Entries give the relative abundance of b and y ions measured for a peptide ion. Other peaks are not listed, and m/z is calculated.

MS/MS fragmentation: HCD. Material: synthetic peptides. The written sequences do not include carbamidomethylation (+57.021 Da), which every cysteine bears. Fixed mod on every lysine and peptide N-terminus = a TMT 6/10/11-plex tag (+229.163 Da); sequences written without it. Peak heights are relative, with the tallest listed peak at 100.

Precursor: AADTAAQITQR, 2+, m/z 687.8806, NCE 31
175.12:31 y1
301.21:20 b1
303.18:5 y2
372.24:12 b2
404.23:6 y3
487.27:67 b3
517.31:5 y4
588.32:13 b4
645.37:5 y5
659.36:29 b5
716.40:10 y6
730.39:31 b6
787.44:16 y7
858.45:62 b7
888.49:100 y8
971.54:29 b8
1003.52:25 y9
1072.58:13 b9
1074.55:43 y10
1200.64:17 b10

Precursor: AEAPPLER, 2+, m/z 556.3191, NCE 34
175.12:100 y1
301.21:22 b1
304.16:4 y2
430.25:53 b2
501.29:100 b3
514.30:5 y4
598.34:21 b4
611.35:38 y5
682.39:42 y6
808.48:28 b6
811.43:22 y7
937.52:39 b7

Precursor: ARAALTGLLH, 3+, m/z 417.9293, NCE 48
156.08:100 y1
229.16:10 b2++
264.68:3 b3++
269.16:3 y2
300.19:7 b4++
301.21:9 b1
356.74:4 b5++
407.26:3 b6++
435.77:7 b7++
457.31:5 b2
528.35:4 b3
599.38:7 b4
712.47:3 b5
813.51:5 b6
870.54:7 b7

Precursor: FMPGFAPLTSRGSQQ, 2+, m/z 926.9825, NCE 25
147.08:2 y1
377.24:36 b1
508.28:100 b2
605.33:2 b3
673.35:5 y13++
717.89:10 b11++
738.87:10 y14++
746.40:3 b12++
789.92:2 b13++
809.42:12 b5
853.95:18 b14++
880.46:22 b6
973.51:24 y9
1044.54:10 y10
1090.60:2 b8
1191.61:5 y11
1248.63:4 y12
1345.69:56 y13
1476.73:11 y14

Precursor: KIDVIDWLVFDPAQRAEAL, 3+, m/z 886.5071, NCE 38
294.22:1 b1++
408.27:35 b3++
428.24:1 y8++
457.81:11 b4++
514.35:8 b5++
571.86:100 b6++
587.43:3 b1
664.90:33 b7++
687.38:2 y6
721.44:16 b8++
758.42:2 y7
770.98:3 b9++
815.54:5 b3
855.47:65 y8
902.03:2 b11++
914.61:3 b4
970.50:4 y9
1027.69:2 b5
1117.56:8 y10
1142.72:10 b6
1216.63:6 y11
1328.80:2 b7
1329.72:3 y12
1515.80:1 y13

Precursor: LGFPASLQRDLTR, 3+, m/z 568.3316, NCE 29
175.12:60 y1
389.25:80 y3
547.34:60 b3
657.87:100 b10++
680.87:20 y12++
764.94:40 b12++

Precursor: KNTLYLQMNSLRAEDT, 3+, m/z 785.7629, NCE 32
120.07:2 y1
235.09:5 y2
294.22:5 b1++
351.24:7 b2++
401.76:36 b3++
458.31:75 b4++
539.84:100 b5++
587.43:2 b1
591.27:5 y5
596.38:62 b6++
639.31:1 y11++
660.41:68 b7++
701.47:1 b2
704.36:4 y6
725.93:16 b8++
782.95:12 b9++
791.39:9 y7
802.52:3 b3
826.47:11 b10++
883.01:3 b11++
905.43:18 y8
915.60:5 b4
961.06:2 b12++
1036.47:21 y9
1061.10:2 b14++
1078.67:5 b5
1118.61:2 b15++
1164.53:18 y10
1191.75:3 b6
1277.62:13 y11
1440.68:8 y12
1553.76:2 y13

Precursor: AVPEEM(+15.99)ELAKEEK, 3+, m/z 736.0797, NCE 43
301.21:100 b1
376.28:15 y1
400.28:59 b2
496.31:4 y4++
505.32:10 y2
531.83:3 y5++
588.37:5 y6++
626.37:7 b4
634.36:10 y3
652.89:3 y7++
755.41:6 b5
991.62:2 y4
1062.66:3 y5